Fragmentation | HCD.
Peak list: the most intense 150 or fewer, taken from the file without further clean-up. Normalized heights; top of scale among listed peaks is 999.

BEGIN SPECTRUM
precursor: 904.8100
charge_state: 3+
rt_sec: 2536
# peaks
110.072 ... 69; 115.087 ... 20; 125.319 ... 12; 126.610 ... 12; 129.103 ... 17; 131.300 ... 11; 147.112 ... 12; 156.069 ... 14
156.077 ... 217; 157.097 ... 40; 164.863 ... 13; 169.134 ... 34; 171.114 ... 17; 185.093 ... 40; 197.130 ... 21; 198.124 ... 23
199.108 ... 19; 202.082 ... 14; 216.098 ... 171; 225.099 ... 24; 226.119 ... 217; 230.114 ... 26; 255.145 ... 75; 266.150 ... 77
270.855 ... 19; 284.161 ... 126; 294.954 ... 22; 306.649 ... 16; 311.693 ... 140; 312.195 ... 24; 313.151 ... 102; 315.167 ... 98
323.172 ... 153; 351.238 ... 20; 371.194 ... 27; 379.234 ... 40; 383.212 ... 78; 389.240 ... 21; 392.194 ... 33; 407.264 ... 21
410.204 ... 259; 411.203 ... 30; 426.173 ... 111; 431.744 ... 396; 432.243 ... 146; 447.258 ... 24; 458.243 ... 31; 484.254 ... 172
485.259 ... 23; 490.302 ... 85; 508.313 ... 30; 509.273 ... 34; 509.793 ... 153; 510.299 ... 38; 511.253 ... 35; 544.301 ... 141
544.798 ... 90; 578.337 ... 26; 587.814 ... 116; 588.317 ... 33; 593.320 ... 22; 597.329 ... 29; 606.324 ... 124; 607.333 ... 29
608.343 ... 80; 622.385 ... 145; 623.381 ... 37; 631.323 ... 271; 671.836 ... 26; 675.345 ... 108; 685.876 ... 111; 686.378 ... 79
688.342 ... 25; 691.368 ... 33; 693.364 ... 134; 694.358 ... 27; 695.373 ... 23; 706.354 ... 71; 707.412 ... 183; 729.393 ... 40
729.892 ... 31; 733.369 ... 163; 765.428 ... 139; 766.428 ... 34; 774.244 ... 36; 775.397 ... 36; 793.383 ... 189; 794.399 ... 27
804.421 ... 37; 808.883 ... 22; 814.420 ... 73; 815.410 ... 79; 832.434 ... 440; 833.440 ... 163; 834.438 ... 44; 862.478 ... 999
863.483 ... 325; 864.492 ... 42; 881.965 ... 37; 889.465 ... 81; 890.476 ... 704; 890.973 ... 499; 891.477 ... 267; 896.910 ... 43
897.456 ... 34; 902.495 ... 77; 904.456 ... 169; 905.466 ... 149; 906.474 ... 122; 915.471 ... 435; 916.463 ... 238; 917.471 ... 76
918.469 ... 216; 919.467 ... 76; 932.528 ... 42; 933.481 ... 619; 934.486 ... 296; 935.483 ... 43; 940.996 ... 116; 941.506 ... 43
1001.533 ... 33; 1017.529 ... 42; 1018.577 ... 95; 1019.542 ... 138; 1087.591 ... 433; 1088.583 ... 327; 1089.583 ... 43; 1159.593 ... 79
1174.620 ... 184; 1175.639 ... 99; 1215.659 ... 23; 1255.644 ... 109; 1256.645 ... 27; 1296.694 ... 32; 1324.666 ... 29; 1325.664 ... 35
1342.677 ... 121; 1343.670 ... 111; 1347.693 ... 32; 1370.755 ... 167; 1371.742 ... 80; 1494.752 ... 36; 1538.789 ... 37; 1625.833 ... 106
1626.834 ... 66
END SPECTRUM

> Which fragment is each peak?
862.478 → y8
890.476 → y17++
933.481 → b9
890.973 → y17++ isotope
832.434 → b8
915.471 → b9-H2O
1087.591 → y10
431.744 → y8++
863.483 → y8 isotope
934.486 → b9 isotope
891.477 → y17++ 2nd isotope
410.204 → internal-PPQS
916.463 → b9-NH3
156.077 → y1
226.119 → internal-PQ
1174.620 → y11
484.254 → y4
216.098 → internal-QS
1370.755 → y13
833.440 → b8 isotope
733.369 → b7
323.172 → internal-PPQ
432.243 → y8++ isotope
544.301 → y10++
765.428 → y7
284.161 → internal-SPV
606.324 → internal-PPQSPV
1342.677 → b13
940.996 → y18++
587.814 → y11++
685.876 → y13++
1343.670 → b13 isotope
426.173 → b4
1255.644 → b12
1625.833 → b16
313.151 → internal-PQS
544.798 → y10++ isotope
608.343 → internal-PPAITQ
815.410 → b8-NH3
686.378 → y13++ isotope
383.212 → y7++
266.150 → internal-PPA
917.471 → b9-NH3 isotope
255.145 → y2
814.420 → b8-H2O
110.072 → imm. H
1626.834 → b16 isotope
834.438 → b8 2nd isotope
935.483 → b9 2nd isotope
941.506 → y18++ isotope
864.492 → y8 2nd isotope
729.393 → y14++
157.097 → internal-SP-CO
379.234 → internal-PPAI
185.093 → internal-SP
1538.789 → b15
881.965 → y17-NH3++
804.421 → b16-H2O++
1325.664 → b13-NH3
509.273 → internal-PQSPV
766.428 → y7 isotope
169.134 → internal-PV-CO
588.317 → y11++ isotope
458.243 → b9-H2O++
729.892 → y14++ isotope
411.203 → internal-PPQS isotope
508.313 → internal-PPLVT
1324.666 → b13-H2O
597.329 → y5
1256.645 → b12 isotope
371.194 → internal-SPVS
671.836 → b13++
230.114 → internal-TQ
225.099 → b2
485.259 → y4 isotope
198.124 → internal-PQ-CO
197.130 → internal-PV
407.264 → internal-PPLV
199.108 → internal-TP
171.114 → internal-TP-CO
202.082 → internal-SN

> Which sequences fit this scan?
#1 HSNSPPLVTPPQSPVSPQPPAITQVH, probability 0.99

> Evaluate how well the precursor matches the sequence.
Error in ppm: +1.9 (calculated m/z 904.8083).